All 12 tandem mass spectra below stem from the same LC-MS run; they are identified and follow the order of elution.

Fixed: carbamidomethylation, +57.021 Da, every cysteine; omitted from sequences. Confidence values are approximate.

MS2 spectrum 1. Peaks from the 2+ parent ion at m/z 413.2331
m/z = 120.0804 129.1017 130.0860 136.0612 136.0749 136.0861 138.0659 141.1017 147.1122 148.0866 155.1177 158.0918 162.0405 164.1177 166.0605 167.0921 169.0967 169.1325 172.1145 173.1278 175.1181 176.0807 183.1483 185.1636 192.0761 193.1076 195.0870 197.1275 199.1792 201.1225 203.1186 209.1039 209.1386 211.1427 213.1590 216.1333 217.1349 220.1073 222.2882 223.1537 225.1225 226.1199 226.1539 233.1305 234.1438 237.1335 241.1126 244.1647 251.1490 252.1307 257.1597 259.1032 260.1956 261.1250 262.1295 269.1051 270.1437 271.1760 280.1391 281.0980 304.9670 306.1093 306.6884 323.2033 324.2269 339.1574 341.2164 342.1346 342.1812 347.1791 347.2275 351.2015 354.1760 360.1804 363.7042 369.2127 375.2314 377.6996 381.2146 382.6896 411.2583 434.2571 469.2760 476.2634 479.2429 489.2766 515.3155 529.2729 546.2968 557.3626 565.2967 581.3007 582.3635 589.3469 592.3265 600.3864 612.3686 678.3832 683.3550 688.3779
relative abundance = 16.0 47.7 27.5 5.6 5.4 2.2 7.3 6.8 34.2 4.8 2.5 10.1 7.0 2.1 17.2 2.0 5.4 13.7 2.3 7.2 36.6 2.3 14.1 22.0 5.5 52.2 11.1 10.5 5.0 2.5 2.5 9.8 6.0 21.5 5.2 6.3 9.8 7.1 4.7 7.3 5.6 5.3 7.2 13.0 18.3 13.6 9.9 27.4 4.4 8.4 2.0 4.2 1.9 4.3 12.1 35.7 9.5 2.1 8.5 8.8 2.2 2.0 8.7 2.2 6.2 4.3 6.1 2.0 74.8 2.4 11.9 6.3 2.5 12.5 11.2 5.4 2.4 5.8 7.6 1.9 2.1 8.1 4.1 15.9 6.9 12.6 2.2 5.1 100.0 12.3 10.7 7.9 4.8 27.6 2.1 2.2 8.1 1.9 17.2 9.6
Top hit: HMPLLSK - 0.90
Theoretical neutral mass: 824.4578 Da; Precursor error: -7.5 ppm; Share of listed intensity explained: 19%; Protein: Lysine-specific demethylase 2B (Kdm2b, Q6P1G2); Organism: Mus musculus; Precursor neutral mass: 824.452 Da
Ion assignments: 129.10 y1-18; 130.09 y1-17; 147.11 y1; 216.13 y2-18; 234.14 y2; 241.11 a2; 269.11 b2; 347.23 y3; 479.24 b4; 557.36 y5; 592.33 b5

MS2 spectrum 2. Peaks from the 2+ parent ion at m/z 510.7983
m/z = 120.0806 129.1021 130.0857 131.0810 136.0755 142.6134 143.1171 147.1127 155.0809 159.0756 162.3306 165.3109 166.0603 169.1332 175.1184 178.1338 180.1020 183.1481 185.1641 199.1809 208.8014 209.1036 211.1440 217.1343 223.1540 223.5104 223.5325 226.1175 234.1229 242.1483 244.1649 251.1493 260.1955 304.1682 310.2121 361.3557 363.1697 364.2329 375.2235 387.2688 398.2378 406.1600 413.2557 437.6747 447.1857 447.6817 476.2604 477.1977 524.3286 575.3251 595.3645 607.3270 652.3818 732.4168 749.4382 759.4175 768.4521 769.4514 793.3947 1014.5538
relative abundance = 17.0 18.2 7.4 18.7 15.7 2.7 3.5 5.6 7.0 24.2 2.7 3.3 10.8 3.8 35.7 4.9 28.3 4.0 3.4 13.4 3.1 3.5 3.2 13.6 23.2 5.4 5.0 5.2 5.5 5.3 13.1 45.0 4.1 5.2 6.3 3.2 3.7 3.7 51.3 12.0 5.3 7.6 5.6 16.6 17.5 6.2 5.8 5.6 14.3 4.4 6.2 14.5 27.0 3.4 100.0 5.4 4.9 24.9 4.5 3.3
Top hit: SALPGAHLVR - 0.99
Theoretical neutral mass: 1019.5876 Da; Precursor error: -5.4 ppm; Share of listed intensity explained: 56%; Protein: Probable RNA/DNA demethylase ALKBH6 (Alkbh6, Q8K2U2); Organism: Mus musculus; Precursor neutral mass: 1019.582 Da
Ion assignments: 131.08 a2; 155.08 int. PG; 159.08 b2; 175.12 y1; 183.15 int. LP-28; 209.10 int. AH; 211.14 int. LP; 223.15 int. HL-28; 226.12 int. PGA; 244.16 a3; 251.15 int. HL; 375.22 y7^2; 387.27 y3; 476.26 int. PGAHL; 524.33 y4; 575.33 int. PGAHLV; 595.36 y5; 652.38 y6; 732.42 y7-17; 749.44 y7

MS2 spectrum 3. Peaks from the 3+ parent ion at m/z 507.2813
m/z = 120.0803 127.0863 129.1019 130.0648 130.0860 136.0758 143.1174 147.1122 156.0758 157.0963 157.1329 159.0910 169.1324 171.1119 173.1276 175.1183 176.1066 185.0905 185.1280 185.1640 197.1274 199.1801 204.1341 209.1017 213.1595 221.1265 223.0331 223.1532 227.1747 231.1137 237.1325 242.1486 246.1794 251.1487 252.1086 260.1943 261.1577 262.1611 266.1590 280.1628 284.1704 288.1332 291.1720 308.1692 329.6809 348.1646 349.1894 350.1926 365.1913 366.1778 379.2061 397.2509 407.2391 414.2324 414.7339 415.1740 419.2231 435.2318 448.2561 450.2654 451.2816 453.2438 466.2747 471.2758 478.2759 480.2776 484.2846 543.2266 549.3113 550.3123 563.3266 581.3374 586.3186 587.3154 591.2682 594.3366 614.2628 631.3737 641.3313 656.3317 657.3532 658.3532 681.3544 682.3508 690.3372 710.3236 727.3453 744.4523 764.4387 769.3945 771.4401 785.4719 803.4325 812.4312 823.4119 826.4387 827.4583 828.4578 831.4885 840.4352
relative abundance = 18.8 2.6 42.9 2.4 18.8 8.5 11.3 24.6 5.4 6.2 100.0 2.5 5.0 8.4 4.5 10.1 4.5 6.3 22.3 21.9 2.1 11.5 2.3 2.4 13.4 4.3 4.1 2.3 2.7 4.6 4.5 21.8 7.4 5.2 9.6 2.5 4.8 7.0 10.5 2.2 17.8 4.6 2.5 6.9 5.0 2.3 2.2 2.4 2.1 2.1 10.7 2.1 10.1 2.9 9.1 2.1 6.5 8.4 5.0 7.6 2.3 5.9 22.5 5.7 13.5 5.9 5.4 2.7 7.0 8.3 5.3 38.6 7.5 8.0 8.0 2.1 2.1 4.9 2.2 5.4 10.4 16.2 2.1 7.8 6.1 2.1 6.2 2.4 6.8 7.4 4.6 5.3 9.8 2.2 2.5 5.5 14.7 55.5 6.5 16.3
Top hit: LLNHYQAVPSLHK - 0.99
Theoretical neutral mass: 1518.8307 Da; Precursor error: -5.7 ppm; Share of listed intensity explained: 30%; Protein: Exostosin-like 2 (Extl2, Q9ES89); Organism: Mus musculus; Precursor neutral mass: 1518.822 Da
Ion assignments: 129.10 y1-18; 130.09 y1-17; 136.08 Imm-Y; 147.11 y1; 199.18 a2; 227.17 b2; 266.16 y2-18; 284.17 y2; 291.17 y5^2; 365.19 int. LNH; 397.25 y3; 435.23 int. PSLH; 466.27 y4-18; 478.28 b4; 484.28 y4; 543.23 int. NHYQ; 563.33 y5-18; 581.34 y5; 641.33 b5; 769.39 b6; 812.43 a7; 823.41 b7-17; 840.44 b7

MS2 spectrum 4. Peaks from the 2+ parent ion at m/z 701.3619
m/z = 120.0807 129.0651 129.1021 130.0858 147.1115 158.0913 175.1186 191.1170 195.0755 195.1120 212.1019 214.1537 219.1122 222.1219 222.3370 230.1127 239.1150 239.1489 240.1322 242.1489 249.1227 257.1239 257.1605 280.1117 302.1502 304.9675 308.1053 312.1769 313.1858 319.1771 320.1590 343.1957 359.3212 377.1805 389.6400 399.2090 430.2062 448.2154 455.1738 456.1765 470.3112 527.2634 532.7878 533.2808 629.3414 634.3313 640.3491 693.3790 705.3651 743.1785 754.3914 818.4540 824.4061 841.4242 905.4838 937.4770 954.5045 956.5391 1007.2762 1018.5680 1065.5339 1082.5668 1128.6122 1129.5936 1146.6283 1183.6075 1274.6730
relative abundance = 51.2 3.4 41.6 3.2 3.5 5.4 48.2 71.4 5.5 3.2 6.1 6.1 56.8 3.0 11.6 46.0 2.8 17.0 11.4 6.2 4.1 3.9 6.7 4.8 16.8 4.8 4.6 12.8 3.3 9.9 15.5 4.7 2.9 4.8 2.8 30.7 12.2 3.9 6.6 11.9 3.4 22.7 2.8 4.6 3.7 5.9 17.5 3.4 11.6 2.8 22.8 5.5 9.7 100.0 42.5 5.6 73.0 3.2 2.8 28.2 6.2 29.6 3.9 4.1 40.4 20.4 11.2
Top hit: AFTQLSNLQSHR - 0.99
Theoretical neutral mass: 1400.7161 Da; Precursor error: -4.9 ppm; Share of listed intensity explained: 67%; Protein: Zinc finger protein 384 (Zfp384, Q3U1E7); Organism: Mus musculus; Precursor neutral mass: 1400.709 Da
Ion assignments: 120.08 Imm-F; 158.09 y1-17; 175.12 y1; 191.12 a2; 212.10 int. TQ-18; 214.15 int. QL-28; 219.11 b2; 230.11 int. TQ; 242.15 int. QL; 249.12 int. FT; 302.15 b3-18; 312.18 y2; 320.16 b3; 343.20 int. TQL; 377.18 int. FTQ; 399.21 y3; 430.21 b4-18; 448.22 b4; 527.26 y4; 532.79 y9-18^2; 640.35 y5; 754.39 y6; 824.41 y7-17; 841.42 y7; 937.48 y8-17; 954.50 y8; 1065.53 y9-17; 1082.57 y9; 1183.61 y10
Further peaks fit a co-eluting peptide: KQQISLATQMVR [z=2] - 257.16 b2; 533.28 y4; 634.33 y5; 705.37 y6; 818.45 y7; 905.48 y8; 1018.57 y9; 1129.59 b10; 1146.63 y10

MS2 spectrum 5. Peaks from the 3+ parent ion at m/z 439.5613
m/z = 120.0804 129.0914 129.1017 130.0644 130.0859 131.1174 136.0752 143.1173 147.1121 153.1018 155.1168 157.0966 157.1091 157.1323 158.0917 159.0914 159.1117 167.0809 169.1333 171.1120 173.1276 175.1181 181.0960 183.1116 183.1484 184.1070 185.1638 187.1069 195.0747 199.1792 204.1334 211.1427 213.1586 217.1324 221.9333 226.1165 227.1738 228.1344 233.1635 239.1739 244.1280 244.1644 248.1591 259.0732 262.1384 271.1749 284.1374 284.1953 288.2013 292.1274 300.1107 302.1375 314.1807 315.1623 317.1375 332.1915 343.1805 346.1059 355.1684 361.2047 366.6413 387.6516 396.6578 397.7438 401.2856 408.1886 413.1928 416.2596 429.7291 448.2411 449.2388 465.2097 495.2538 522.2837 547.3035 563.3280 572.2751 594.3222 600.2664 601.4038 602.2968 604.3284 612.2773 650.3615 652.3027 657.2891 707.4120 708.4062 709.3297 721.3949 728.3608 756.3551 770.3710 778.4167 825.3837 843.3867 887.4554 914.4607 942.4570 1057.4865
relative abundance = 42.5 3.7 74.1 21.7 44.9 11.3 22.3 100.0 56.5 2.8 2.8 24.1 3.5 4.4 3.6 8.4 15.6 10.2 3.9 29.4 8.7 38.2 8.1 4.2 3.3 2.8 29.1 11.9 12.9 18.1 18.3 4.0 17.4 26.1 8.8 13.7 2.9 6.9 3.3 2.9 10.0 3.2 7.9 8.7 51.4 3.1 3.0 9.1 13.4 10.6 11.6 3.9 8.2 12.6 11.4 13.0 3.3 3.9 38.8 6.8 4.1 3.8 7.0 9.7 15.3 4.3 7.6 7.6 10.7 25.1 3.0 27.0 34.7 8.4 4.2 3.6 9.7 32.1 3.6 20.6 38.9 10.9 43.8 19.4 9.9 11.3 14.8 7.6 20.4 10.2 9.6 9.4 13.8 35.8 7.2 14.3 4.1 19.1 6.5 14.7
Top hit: LCRPWGVSVDK - 0.99
Theoretical neutral mass: 1315.6707 Da; Precursor error: -6.5 ppm; Share of listed intensity explained: 24%; Protein: E3 ubiquitin-protein ligase TRIM71 (Trim71, Q1PSW8); Organism: Mus musculus; Precursor neutral mass: 1315.662 Da
Ion assignments: 129.10 y1-18; 130.09 y1-17; 147.11 y1; 159.09 Imm-W; 244.13 y2-18; 262.14 y2; 361.20 y3; 413.19 b3-17; 448.24 y4; 522.28 y9^2; 547.30 y5; 602.30 y10^2; 604.33 y6; 770.37 b6; 887.46 y8
Further peaks fit a co-eluting peptide: GLPFGCTK [z=2] - 171.11 b2; 248.16 y2; 408.19 y3; 465.21 y4; 612.28 y5; 709.33 y6

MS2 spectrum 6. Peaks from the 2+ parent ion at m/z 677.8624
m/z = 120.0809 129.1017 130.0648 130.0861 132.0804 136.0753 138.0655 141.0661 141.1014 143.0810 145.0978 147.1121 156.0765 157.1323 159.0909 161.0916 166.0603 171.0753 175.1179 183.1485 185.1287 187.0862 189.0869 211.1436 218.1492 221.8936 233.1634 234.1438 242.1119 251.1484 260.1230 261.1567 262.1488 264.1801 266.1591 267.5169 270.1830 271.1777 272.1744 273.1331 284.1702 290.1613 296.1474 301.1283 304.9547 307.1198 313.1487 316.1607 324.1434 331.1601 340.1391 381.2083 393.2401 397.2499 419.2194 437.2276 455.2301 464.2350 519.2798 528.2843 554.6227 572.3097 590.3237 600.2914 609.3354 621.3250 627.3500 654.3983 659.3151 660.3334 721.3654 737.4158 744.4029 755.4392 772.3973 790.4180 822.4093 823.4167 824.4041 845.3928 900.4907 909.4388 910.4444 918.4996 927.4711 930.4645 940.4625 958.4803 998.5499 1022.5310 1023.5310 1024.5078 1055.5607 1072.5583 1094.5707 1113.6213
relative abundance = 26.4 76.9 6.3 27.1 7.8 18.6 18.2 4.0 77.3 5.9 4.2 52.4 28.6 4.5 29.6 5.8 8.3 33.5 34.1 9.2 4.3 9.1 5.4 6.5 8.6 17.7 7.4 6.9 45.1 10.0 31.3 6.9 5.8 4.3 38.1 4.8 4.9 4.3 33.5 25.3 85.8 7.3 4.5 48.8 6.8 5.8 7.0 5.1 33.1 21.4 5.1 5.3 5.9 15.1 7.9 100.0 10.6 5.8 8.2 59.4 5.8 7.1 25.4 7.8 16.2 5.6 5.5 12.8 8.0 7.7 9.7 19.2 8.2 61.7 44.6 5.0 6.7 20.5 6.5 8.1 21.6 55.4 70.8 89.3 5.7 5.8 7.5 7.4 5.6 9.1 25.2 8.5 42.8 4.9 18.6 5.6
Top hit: IWHYTGSLLHK - 0.99
Theoretical neutral mass: 1353.7194 Da; Precursor error: -6.7 ppm; Share of listed intensity explained: 43%; Protein: Eukaryotic translation initiation factor 2A (Eif2a, Q8BJW6); Organism: Mus musculus; Precursor neutral mass: 1353.710 Da
Ion assignments: 129.10 y1-18; 130.09 y1-17; 136.08 Imm-Y; 147.11 y1; 159.09 Imm-W; 266.16 y2-18; 272.17 a2; 284.17 y2; 397.25 y3; 419.22 b3-18; 437.23 b3; 519.28 y9-18^2; 528.28 y9^2; 600.29 b4; 621.33 y10^2; 654.40 y6; 755.44 y7; 845.39 b7; 900.49 y8-18; 918.50 y8; 940.46 b8-18; 958.48 b8; 1055.56 y9

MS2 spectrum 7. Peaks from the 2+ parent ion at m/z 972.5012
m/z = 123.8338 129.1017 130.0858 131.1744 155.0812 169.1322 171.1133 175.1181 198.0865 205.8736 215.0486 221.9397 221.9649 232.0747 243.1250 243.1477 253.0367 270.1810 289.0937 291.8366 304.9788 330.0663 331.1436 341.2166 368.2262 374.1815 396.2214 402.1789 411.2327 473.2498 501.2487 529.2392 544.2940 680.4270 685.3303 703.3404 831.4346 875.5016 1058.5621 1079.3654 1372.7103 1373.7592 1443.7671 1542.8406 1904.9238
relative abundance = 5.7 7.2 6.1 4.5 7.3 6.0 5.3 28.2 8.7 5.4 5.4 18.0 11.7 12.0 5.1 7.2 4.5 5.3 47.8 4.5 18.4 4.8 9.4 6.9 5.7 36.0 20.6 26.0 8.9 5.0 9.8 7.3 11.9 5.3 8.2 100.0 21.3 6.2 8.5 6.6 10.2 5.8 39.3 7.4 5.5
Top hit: ACGLVASNLNLKPGECLK - 0.90
Theoretical neutral mass: 1942.9969 Da; Precursor error: -4.6 ppm; Share of listed intensity explained: 63%; Protein: Galectin-1 (Lgals1, P16045); Organism: Mus musculus; Precursor neutral mass: 1942.988 Da
Ion assignments: 129.10 y1-18; 130.09 y1-17; 155.08 int. PG; 171.11 int. GL; 232.07 b2; 270.18 int. GLV; 289.09 b3; 331.14 int. CGL; 341.22 int. LNL; 374.18 a4; 402.18 b4; 473.25 a5; 501.25 b5; 685.33 y6-18; 703.34 y6; 831.43 y7; 1058.56 y9; 1372.71 y12; 1443.77 y13; 1542.84 y14

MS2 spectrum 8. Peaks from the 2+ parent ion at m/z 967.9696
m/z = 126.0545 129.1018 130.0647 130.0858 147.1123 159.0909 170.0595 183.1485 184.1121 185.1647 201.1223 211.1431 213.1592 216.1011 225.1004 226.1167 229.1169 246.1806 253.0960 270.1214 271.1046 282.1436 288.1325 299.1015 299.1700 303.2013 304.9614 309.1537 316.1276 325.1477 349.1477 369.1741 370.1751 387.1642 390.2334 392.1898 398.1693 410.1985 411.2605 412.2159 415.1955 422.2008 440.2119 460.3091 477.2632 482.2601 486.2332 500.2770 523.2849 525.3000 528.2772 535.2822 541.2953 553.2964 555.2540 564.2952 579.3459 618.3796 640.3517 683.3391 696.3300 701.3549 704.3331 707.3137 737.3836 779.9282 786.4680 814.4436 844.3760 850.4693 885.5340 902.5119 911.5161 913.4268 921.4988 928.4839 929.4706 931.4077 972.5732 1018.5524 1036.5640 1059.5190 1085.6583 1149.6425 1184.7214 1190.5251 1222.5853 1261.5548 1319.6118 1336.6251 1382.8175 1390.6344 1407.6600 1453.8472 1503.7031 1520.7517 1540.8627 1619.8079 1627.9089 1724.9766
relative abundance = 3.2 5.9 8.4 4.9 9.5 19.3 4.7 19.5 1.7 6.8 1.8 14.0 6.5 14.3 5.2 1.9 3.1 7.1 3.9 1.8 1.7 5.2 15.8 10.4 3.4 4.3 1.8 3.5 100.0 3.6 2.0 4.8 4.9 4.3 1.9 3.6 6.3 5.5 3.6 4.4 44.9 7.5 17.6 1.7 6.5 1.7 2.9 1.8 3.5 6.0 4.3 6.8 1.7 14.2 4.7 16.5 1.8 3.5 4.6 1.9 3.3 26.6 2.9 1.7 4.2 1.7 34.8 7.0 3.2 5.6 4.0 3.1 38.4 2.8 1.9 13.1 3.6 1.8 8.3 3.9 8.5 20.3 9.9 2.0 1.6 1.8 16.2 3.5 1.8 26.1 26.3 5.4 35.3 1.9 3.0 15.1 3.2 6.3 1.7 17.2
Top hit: WEVIANYMNIHSSSGVK - 0.99
Theoretical neutral mass: 1933.9356 Da; Precursor error: -5.7 ppm; Share of listed intensity explained: 51%; Protein: DnaJ homolog subfamily C member 2 (Dnajc2, P54103); Organism: Mus musculus; Precursor neutral mass: 1933.925 Da
Ion assignments: 129.10 y1-18; 130.09 y1-17; 147.11 y1; 159.09 Imm-W; 185.16 int. VI-28; 201.12 int. EV-28; 213.16 int. VI; 229.12 int. EV; 246.18 y2; 288.13 a2; 299.17 int. IAN; 303.20 y3; 316.13 b2; 349.15 int. ANY; 390.23 y4; 415.20 b3; 477.26 y5; 528.28 b4; 564.30 y6; 683.34 y7-18; 696.33 b6-17; 701.35 y7; 704.33 y13^2; 814.44 y8; 928.48 y9; 1059.52 y10; 1222.59 y11; 1319.61 y12-17; 1336.63 y12; 1390.63 y13-17; 1407.66 y13; 1520.75 y14; 1619.81 y15
Further peaks fit a co-eluting peptide: IPPSSAPTVLSVPAGTTIVK [z=2] - 211.14 b2; 460.31 y4; 482.26 b5; 553.30 b6; 618.38 y6; 786.47 y8; 885.53 y9; 972.57 y10; 1085.66 y11; 1149.64 b12; 1184.72 y12; 1382.82 y14; 1453.85 y15; 1627.91 y17; 1724.98 y18

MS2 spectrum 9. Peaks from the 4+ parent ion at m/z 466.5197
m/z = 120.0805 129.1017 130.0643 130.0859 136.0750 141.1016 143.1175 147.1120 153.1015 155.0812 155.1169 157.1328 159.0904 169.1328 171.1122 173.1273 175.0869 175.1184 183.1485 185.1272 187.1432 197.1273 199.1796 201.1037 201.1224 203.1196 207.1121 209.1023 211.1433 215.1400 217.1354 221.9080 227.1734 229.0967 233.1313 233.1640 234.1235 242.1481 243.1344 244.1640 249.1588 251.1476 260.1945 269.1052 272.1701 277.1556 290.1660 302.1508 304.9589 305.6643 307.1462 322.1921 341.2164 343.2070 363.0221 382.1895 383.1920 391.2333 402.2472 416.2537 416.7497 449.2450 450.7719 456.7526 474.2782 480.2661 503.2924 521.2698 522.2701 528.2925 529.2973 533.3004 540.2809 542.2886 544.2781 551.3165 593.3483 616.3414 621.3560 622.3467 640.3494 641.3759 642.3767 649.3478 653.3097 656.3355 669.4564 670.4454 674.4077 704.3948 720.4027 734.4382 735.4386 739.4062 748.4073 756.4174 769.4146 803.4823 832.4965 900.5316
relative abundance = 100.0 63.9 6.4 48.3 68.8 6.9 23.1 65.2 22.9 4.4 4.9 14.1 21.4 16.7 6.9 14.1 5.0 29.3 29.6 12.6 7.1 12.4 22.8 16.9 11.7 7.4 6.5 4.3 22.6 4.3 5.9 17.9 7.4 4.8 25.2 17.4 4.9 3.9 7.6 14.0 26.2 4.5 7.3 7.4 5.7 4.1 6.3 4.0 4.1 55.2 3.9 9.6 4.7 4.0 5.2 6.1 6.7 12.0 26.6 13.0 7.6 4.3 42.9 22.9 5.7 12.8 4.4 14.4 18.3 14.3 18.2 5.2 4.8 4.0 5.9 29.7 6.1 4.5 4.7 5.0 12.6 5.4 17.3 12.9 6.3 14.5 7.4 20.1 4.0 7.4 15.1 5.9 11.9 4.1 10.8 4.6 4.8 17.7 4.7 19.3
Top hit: LPPGSVIAPMPPIIHAPR - 0.99
Theoretical neutral mass: 1862.0600 Da; Precursor error: -5.5 ppm; Share of listed intensity explained: 19%; Protein: Splicing factor 3A subunit 1 (Sf3a1, Q8K4Z5); Organism: Mus musculus; Precursor neutral mass: 1862.050 Da
Ion assignments: 175.12 y1; 183.15 a2; 211.14 b2; 272.17 y2; 343.21 y3; 402.25 y7^2; 450.77 y8^2; 480.27 y4; 533.30 b6-18; 551.32 b6; 593.35 y5; 735.44 b8; 803.48 y7; 832.50 b9; 900.53 y8

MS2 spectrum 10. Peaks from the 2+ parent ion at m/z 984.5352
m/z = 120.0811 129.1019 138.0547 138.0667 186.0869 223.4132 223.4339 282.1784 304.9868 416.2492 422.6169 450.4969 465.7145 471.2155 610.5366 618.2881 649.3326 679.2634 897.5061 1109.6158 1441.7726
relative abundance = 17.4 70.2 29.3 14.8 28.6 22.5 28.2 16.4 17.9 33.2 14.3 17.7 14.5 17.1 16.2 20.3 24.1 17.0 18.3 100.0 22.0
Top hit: IENNFLKPLHIGLNMSK - 0.90
Theoretical neutral mass: 1967.0663 Da; Precursor error: -5.3 ppm; Share of listed intensity explained: 44%; Protein: Glomulin (Glmn, Q8BZM1); Organism: Mus musculus; Precursor neutral mass: 1967.056 Da
Ion assignments: 120.08 Imm-F; 129.10 y1-18; 471.22 b4; 618.29 b5; 649.33 y6; 1109.62 y10

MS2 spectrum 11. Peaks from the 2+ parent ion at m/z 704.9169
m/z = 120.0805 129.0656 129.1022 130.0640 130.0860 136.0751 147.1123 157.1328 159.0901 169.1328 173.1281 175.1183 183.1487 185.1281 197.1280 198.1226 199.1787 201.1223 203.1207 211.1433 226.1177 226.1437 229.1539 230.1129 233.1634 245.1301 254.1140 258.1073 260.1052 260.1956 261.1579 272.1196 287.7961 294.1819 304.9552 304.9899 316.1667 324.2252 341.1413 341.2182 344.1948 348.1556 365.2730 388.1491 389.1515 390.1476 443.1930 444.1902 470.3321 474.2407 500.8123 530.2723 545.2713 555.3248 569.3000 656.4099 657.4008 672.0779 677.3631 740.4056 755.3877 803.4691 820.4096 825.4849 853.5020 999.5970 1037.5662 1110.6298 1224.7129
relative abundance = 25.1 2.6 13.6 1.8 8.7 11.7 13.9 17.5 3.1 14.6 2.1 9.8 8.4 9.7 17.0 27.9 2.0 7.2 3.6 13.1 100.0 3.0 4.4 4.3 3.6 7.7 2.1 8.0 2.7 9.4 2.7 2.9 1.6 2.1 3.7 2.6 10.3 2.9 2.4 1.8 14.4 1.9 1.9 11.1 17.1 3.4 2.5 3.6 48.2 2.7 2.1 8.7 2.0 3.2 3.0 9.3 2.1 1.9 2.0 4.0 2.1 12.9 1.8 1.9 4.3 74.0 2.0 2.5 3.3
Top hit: ALPQPVFWPLLK - 0.99
Theoretical neutral mass: 1407.8278 Da; Precursor error: -6.1 ppm; Share of listed intensity explained: 42%; Protein: Pleckstrin homology domain-containing family M member 1 (Plekhm1, Q7TSI1); Organism: Mus musculus; Precursor neutral mass: 1407.819 Da
Ion assignments: 120.08 Imm-F; 129.10 y1-18; 130.09 y1-17; 147.11 y1; 157.13 a2; 159.09 Imm-W; 185.13 b2; 260.20 y2; 324.23 int. PLL; 344.19 int. PVF; 470.33 y4; 530.27 int. PVFW; 656.41 y5; 740.41 int. PVFWPL; 755.39 int. PQPVFW; 999.60 y8; 1110.63 y9-17; 1224.71 y10

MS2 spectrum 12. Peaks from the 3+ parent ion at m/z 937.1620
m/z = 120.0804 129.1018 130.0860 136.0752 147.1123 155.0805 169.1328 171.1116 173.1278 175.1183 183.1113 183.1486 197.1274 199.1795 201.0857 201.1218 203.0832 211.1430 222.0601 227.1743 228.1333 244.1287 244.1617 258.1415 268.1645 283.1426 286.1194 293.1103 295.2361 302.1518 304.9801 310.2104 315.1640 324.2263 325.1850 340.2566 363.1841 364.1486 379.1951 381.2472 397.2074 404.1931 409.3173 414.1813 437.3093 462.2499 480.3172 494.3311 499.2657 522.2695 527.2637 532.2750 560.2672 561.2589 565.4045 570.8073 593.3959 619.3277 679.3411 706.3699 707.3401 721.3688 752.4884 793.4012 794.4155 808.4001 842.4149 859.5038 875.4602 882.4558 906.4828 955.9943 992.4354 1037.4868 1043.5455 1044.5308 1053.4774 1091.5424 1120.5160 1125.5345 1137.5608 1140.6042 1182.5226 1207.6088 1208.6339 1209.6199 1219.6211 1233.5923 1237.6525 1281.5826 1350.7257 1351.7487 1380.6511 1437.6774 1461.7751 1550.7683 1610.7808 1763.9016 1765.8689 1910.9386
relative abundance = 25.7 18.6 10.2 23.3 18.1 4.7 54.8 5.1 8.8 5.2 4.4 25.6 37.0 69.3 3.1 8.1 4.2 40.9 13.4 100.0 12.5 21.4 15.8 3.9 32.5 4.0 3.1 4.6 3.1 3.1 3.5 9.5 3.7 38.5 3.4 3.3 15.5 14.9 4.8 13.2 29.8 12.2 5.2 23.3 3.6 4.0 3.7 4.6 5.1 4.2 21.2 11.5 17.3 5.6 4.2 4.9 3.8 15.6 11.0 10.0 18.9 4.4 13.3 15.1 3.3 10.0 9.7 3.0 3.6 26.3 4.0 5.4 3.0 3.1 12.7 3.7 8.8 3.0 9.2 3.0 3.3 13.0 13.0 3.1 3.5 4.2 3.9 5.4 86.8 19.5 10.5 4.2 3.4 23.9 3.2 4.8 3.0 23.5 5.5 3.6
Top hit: LLLPVAEYFPGMQLPPHLSPFVSEK - 0.99
Theoretical neutral mass: 2808.4924 Da; Precursor error: -10.1 ppm; Share of listed intensity explained: 73%; Protein: Pescadillo homolog (Pes1, Q9EQ61); Organism: Mus musculus; Precursor neutral mass: 2808.464 Da
Ion assignments: 120.08 Imm-F; 129.10 y1-18; 130.09 y1-17; 136.08 Imm-Y; 147.11 y1; 155.08 int. PG; 169.13 int. PV-28; 171.11 int. VA; 173.13 int. LS-28; 183.11 int. LS-18; 183.15 int. LP-28; 197.13 int. PV; 199.18 a2; 201.09 int. AE; 201.12 int. LS; 211.14 int. LP; 227.17 b2; 258.14 y2-18; 268.16 int. PVA; 286.12 int. PGM; 293.11 int. EY; 310.21 int. LPV; 324.23 int. LLP; 340.26 b3; 363.18 y3; 364.15 int. AEY; 381.25 int. LPVA; 397.21 y7^2; 409.32 a4; 437.31 b4; 462.25 y4; 522.27 y9^2; 527.26 int. PGMQL; 560.27 int. PVAEY; 570.81 y10^2; 619.33 y11^2; 706.37 y6; 707.34 int. PVAEYF; 793.40 y7; 882.46 y16^2; 906.48 y8; 955.99 y17^2; 1043.55 y9; 1137.56 y20^2; 1140.60 y10; 1219.62 y11-18; 1237.65 y11; 1350.73 y12; 1461.78 y13-17; 1763.90 y16; 1910.94 y17

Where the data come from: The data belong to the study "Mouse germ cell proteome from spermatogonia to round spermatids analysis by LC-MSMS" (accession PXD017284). Sample origin: Mus musculus. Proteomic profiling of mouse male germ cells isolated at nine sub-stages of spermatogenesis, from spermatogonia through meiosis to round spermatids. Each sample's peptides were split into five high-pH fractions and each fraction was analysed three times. Experimental condition: material: male germ cells; fraction: fraction 5. enzyme=trypsin. Fragment spectra were generated by HCD and measured on Q Exactive HF.